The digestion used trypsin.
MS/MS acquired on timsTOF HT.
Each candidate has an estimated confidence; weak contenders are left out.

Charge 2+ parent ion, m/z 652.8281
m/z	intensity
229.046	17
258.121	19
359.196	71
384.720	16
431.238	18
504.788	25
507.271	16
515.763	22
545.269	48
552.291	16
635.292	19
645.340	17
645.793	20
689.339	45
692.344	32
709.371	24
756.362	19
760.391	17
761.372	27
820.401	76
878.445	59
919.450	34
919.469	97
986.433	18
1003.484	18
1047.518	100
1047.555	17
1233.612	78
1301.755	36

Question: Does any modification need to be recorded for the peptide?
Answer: Negative.

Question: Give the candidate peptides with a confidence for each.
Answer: AWQVQFWPDK
Posterior probability: 0.99
Next best: none close

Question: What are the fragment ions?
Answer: 1047.52 y8 | 919.47 y7 | 1233.61 y9 | 820.40 y6 | 359.20 y3 | 545.27 y4 | 692.34 y5 | 515.76 y8-17^2 | 258.12 b2 | 760.39 b6

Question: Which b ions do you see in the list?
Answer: b2 and b6.

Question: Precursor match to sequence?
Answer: By calculation the m/z is 652.8248, which means an error of +5.1 ppm.

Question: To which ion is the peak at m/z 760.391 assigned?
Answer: The signal at m/z 760.391 is annotated b6: the first 6 residues (AWQVQF), charge 1+.

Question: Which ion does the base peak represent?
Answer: It is y8 at m/z 1047.518: the last 8 residues (QVQFWPDK), charge 1+.